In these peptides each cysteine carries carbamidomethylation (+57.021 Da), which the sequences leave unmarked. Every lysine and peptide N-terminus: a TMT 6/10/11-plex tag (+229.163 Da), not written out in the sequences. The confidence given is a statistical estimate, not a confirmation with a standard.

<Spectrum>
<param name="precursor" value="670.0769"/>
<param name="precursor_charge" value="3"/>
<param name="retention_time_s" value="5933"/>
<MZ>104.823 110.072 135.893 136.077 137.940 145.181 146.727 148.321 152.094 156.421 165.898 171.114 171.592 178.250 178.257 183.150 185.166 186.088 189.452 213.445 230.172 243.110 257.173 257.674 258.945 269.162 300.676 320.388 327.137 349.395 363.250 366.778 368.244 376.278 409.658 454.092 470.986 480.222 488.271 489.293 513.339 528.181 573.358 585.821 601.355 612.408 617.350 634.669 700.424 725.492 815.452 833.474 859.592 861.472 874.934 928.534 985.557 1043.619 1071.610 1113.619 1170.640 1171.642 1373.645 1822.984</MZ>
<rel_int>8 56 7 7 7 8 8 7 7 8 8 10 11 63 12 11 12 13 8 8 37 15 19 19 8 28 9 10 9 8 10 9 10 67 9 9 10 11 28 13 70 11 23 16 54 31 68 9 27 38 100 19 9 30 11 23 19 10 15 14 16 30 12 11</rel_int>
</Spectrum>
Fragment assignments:
- 110.072: immonium H
- 171.114: internal LG
- 186.088: internal GQ
- 230.172: cleaved tag
- 243.110: internal GQG
- 257.173: y(2)++
- 363.250: y(4)++
- 376.278: y(1)
- 488.271: b(3)
- 513.339: y(2)
- 573.358: a(4)
- 601.355: b(4)
- 612.408: y(3)
- 700.424: b(5)
- 725.492: y(4)
- 815.452: b(6)
- 928.534: b(7)
- 985.557: b(8)
- 1113.619: b(9)
- 1170.640: b(10)
Proposed sequence: SGNLVDLGQGILVHK
Conf.: 0.99
PTMs: only the fixed ones
Molecular formula: C84[13C]8H156N22[15N]2O25
Calculated monoisotopic mass: 2007.1883 Da
Precursor error: +10.3 ppm
Share of listed intensity explained: 52%
Bond coverage: 12 of 14
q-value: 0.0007
Organism: Desulfitobacterium hafniense
Order taken from the database: S1-N3

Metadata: Organism(s): Desulfitobacterium hafniense DCB-2. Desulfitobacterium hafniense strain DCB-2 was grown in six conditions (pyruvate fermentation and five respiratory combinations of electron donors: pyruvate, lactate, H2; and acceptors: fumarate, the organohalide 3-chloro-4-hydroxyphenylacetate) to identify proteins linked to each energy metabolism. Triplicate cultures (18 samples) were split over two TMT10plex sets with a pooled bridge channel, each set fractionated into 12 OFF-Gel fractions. The sample: strain: DCB-2; material: cells; extract: OFF-Gel peptide fraction; fraction: 10. enzyme=trypsin. Tandem mass spectra were obtained on Orbitrap Fusion Lumos by means of HCD fragmentation.